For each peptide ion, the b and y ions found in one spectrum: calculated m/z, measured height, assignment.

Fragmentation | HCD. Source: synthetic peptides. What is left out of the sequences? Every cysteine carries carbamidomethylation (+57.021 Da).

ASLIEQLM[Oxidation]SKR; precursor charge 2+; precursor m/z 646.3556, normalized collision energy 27
1020.551 29 "y8"
907.467 100 "y7"
778.424 43 "y6"
650.365 29 "y5"
610.837 29 "y10(2+)"
567.321 57 "y9(2+)"
537.281 29 "y4"
510.779 57 "y8(2+)"
454.237 14 "y7(2+)"
390.246 14 "y3"
385.245 29 "b4"
272.160 57 "b3"
175.119 14 "y1"

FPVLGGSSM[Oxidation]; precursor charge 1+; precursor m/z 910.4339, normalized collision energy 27
763.365 32 "y8"
745.388 21 "b8"
666.313 9 "y7"
658.356 30 "b7"
571.324 27 "b6"
567.244 100 "y6"
514.302 29 "b5"
457.281 55 "b4"
454.160 49 "y5"
397.139 10 "y4"
344.197 47 "b3"
340.117 9 "y3"
253.085 20 "y2"
245.128 22 "b2"
166.053 11 "y1"

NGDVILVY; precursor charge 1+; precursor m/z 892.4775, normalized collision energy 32
711.404 6 "b7"
612.335 22 "b6"
499.251 54 "b5"
386.167 100 "b4"
287.099 82 "b3"
281.150 9 "y2"
182.081 4 "y1"
172.072 35 "b2"

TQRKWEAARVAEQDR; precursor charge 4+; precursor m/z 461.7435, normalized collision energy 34
729.876 4 "y12(2+)"
717.353 7 "y6"
713.881 4 "b12(2+)"
700.389 3 "b5"
665.829 23 "y11(2+)"
649.360 2 "b11(2+)"
618.284 10 "y5"
581.640 50 "y14(3+)"
572.789 100 "y10(2+)"
557.285 6 "b14(3+)"
547.247 9 "y4"
538.953 31 "y13(3+)"
518.943 1 "b13(3+)"
514.310 22 "b4"
508.268 99 "y9(2+)"
486.920 2 "y12(3+)"
486.257 1 "b8(2+)"
476.257 3 "b12(3+)"
472.749 19 "y8(2+)"
450.738 17 "b7(2+)"
444.221 5 "y11(3+)"
437.230 3 "y7(2+)"
433.242 1 "b11(3+)"
418.204 12 "y3"
415.219 7 "b6(2+)"
386.215 6 "b3"
376.540 2 "b9(3+)"
350.698 15 "b5(2+)"
290.146 4 "y2"
257.658 2 "b4(2+)"
230.114 5 "b2"
175.119 36 "y1"

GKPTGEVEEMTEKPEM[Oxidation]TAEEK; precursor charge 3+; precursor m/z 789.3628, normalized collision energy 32
1697.724 5 "y14"
1568.682 6 "y13"
1439.639 10 "y12"
1416.667 2 "b13"
1308.599 14 "y11"
1288.573 8 "b12"
1207.551 9 "y10"
1159.530 4 "b11"
1090.982 100 "y19(2+)"
1078.509 22 "y9"
1058.482 7 "b10"
1045.966 2 "b19(2+)"
1042.456 51 "y18(2+)"
991.932 61 "y17(2+)"
963.421 7 "y16(2+)"
950.414 100 "y8"
945.927 3 "b17(2+)"
927.442 7 "b9"
898.900 22 "y15(2+)"
853.361 7 "y7"
849.366 19 "y14(2+)"
798.399 5 "b8"
784.845 10 "y13(2+)"
724.318 15 "y6"
720.323 10 "y12(2+)"
669.357 3 "b7"
654.803 6 "y11(2+)"
604.279 3 "y10(2+)"
577.283 10 "y5"
570.288 2 "b6"
539.758 12 "y9(2+)"
476.235 13 "y4"
475.710 13 "y8(2+)"
441.246 2 "b5"
405.198 9 "y3"
384.224 3 "b4"
283.176 5 "b3"
276.155 35 "y2"
186.124 95 "b2"
147.113 17 "y1"

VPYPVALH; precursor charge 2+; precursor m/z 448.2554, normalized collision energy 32
796.435 5 "y7"
699.382 17 "y6"
536.319 100 "y5"
457.245 3 "b4"
439.266 8 "y4"
398.721 14 "y7(2+)"
360.192 5 "b3"
350.195 5 "y6(2+)"
340.198 21 "y3"
269.161 26 "y2"
268.663 25 "y5(2+)"
197.128 29 "b2"
156.077 47 "y1"

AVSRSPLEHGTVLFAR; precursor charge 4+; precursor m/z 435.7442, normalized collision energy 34
900.505 6 "y8"
840.457 28 "b8"
785.428 2 "y14(2+)"
763.446 56 "y7"
711.415 8 "b7"
706.425 18 "y6"
617.831 7 "b12(2+)"
605.377 19 "y5"
568.296 38 "b11(2+)"
556.978 4 "y15(3+)"
523.955 20 "y14(3+)"
517.773 33 "b10(2+)"
515.277 3 "y9(2+)"
506.309 34 "y4"
501.278 3 "b5"
489.262 26 "b9(2+)"
450.756 14 "y8(2+)"
393.224 100 "y3"
356.211 3 "b7(2+)"
258.145 5 "b3"
246.156 39 "y2"
175.119 48 "y1"
171.113 22 "b2"

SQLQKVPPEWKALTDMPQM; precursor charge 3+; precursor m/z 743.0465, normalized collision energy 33
1193.631 6 "b10"
1039.541 11 "b18(2+)"
1007.552 5 "b9"
926.985 14 "b16(2+)"
861.465 26 "b15(2+)"
803.951 2 "b14(2+)"
781.457 8 "b7"
753.427 5 "b13(2+)"
696.885 5 "b12(2+)"
684.404 100 "b6"
661.367 3 "b11(2+)"
597.319 1 "b10(2+)"
585.336 13 "b5"
506.210 4 "y4"
457.241 21 "b4"
391.232 1 "b7(2+)"
375.170 79 "y3"
329.182 20 "b3"
278.117 15 "y2"
216.098 55 "b2"
150.058 31 "y1"

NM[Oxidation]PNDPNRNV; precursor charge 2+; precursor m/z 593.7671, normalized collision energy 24
955.405 2 "b8"
925.449 100 "y8"
828.396 2 "y7"
714.353 4 "y6"
599.326 20 "y5"
588.208 8 "b5"
536.746 6 "y9(2+)"
535.228 5 "b9(2+)"
478.206 2 "b8(2+)"
473.181 1 "b4"
463.228 18 "y8(2+)"
262.086 61 "b2"
232.129 2 "y2"

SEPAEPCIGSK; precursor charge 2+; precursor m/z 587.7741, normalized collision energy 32
958.466 26 "y9"
861.413 19 "y8"
790.376 17 "y7"
661.334 53 "y6"
564.281 2 "y5"
479.737 100 "y9(2+)"
404.250 3 "y4"
291.166 6 "y3"
234.145 2 "y2"
217.082 15 "b2"
147.113 2 "y1"

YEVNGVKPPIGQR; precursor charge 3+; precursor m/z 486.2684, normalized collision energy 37
1065.616 2 "y10"
951.573 4 "y9"
795.484 20 "y7"
667.389 100 "y6"
647.367 1 "y12(2+)"
582.846 3 "y11(2+)"
570.336 26 "y5"
533.312 4 "y10(2+)"
476.290 2 "y9(2+)"
473.283 5 "y4"
398.245 6 "y7(2+)"
360.199 7 "y3"
334.198 19 "y6(2+)"
293.113 22 "b2"
285.672 5 "y5(2+)"
175.119 8 "y1"

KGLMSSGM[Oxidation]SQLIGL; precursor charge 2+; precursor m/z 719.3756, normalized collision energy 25
1306.649 2 "b13"
1249.628 5 "b12"
1136.544 50 "b11"
1023.460 26 "b10"
895.401 2 "b9"
808.369 7 "b8"
653.828 20 "b13(2+)"
625.318 31 "b12(2+)"
604.312 3 "b6"
568.776 100 "b11(2+)"
517.280 3 "b5"
512.234 39 "b10(2+)"
448.204 3 "b9(2+)"
430.248 4 "b4"
415.292 4 "y4"
404.688 2 "b8(2+)"
302.207 22 "y3"
299.208 3 "b3"
189.123 10 "y2"
132.102 5 "y1"